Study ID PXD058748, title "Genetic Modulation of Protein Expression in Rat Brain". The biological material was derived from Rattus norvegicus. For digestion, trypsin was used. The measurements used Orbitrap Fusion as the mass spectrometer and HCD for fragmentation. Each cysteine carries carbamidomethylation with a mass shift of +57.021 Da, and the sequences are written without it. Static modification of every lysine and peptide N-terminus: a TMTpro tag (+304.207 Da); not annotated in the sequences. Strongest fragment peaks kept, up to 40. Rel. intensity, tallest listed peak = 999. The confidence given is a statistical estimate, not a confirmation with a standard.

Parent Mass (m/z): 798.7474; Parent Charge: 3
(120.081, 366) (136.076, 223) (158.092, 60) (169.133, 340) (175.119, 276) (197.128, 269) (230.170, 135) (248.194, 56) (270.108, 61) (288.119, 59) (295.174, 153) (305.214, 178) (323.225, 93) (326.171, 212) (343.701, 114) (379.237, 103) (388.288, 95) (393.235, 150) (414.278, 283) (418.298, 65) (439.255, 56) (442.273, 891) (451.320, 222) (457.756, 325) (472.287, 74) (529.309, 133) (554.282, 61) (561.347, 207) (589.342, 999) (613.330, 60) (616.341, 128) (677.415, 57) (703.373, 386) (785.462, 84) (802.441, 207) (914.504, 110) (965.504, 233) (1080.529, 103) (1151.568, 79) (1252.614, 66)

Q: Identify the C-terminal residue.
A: Arginine, i.e. R.

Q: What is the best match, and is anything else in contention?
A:
1. HFPVEIDTADYVSSGPSIR | secure

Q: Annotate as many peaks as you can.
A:
175.119: y1
472.287: y4
529.309: y5
616.341: y6
703.373: y7
802.441: y8
965.504: y9
1080.529: y10
1151.568: y11
1252.614: y12
442.273: b1
589.342: b2
295.174: b2^2
343.701: b3^2
785.462: b4
393.235: b4^2
914.504: b5
457.756: b5^2
158.092: y1-NH3
613.330: b8-H2O^2
414.278: a1
561.347: a2
169.133: internal PV-CO
197.128: internal PV
270.108: internal DTA-H2O
288.119: internal DTA
326.171: internal PVE
439.255: internal PVEI
554.282: internal PVEID
120.081: Imm-F
136.076: Imm-Y
305.214: cleaved tag

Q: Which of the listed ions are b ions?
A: b1, b2, b3, b4 and b5.